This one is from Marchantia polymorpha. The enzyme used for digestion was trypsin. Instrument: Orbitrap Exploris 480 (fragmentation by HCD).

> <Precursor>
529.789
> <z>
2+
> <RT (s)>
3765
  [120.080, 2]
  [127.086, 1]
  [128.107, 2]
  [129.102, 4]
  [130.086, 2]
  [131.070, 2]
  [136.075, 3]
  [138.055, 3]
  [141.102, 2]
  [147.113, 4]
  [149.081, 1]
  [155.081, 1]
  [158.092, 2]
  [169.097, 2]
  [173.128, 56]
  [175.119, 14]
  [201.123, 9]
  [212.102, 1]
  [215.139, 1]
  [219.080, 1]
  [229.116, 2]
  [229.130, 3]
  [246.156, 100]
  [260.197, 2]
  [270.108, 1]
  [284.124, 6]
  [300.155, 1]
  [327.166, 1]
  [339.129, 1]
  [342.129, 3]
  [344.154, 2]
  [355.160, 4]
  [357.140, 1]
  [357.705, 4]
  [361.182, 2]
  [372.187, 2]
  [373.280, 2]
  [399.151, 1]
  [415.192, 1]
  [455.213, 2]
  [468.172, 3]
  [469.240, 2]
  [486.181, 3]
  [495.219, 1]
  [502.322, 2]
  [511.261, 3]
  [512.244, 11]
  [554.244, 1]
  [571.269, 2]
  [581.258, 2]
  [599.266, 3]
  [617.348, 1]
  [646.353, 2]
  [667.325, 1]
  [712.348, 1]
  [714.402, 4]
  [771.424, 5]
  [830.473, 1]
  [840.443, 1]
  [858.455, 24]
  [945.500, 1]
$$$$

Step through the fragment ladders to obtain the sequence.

The neutral mass is 1057.563 Da for the 2+ precursor at m/z 529.789.

y ladder, read from the C-terminal end, beginning with water plus a proton (19.018):
y1 147.113: +128.095 = K
y2 260.197: +113.084 = L/I
y3 373.280: +113.083 = L/I
y4 502.322: +129.042 = E
y5 617.348: +115.026 = D
y6 714.402: +97.054 = P
y7 771.424: +57.022 = G
y8 858.455: +87.031 = S
Gap from the last y ion to MH+: 200.12 = a gap that may be L/I + S, or T + V (this step gives no order)

Result: [200.12 Da]SGPDELLK, incomplete where a mass is shown. Each L may be isoleucine.

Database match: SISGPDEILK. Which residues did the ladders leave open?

200.12 = SI (calculated 200.116)
The whole peptide comes to 1057.566 Da, against 1057.563 measured.

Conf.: 0.99
Annotated peaks: 129.102 (y_1-18) | 130.086 (y_1-17) | 147.113 (y_1) | 173.128 (a_2) | 201.123 (b_2) | 260.197 (y_2) | 270.108 (internal GPD) | 327.166 (b_4-18) | 342.129 (internal PDE) | 357.140 (internal SGPD) | 357.705 (y_6(2+)) | 373.280 (y_3) | 399.151 (internal GPDE) | 455.213 (internal PDEI) | 502.322 (y_4) | 617.348 (y_5) | 714.402 (y_6) | 771.424 (y_7) | 840.443 (y_8-18) | 858.455 (y_8)